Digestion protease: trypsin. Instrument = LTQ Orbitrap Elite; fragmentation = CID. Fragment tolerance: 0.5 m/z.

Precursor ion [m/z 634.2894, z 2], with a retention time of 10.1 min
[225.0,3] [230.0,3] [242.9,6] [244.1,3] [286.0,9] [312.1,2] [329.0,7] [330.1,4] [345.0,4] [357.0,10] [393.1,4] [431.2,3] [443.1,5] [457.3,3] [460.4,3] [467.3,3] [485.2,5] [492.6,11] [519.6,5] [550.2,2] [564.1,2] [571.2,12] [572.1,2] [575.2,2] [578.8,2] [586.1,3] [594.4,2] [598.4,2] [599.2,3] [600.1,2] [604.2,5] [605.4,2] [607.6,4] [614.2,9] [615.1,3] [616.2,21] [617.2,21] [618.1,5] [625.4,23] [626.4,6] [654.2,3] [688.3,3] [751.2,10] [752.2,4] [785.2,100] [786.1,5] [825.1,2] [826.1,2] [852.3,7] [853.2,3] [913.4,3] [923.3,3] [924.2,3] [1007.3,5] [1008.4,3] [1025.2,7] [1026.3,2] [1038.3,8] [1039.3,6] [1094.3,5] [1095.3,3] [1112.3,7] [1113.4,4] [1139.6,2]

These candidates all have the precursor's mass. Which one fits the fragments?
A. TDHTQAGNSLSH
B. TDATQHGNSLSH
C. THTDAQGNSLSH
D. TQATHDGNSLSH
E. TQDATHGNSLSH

E fits best.

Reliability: 0.99
Annotation: 225.0 = y2-H2O+, 230.0 = b2+, 242.9 = y2+, 345.0 = b3+, 443.1 = y4+, 519.6 = y10++, 614.2 = y6+, 615.1 = y6+ iso1, 625.4 = precursor-H2O++, 654.2 = b6+, 751.2 = y7+, 752.2 = y7+ iso1, 852.3 = y8+, 853.2 = y8+ iso1, 923.3 = y9+, 924.2 = y9+ iso1, 1007.3 = b10-H2O+, 1038.3 = y10+, 1039.3 = y10+ iso1, 1094.3 = b11-H2O+, 1112.3 = b11+, 1113.4 = b11+ iso1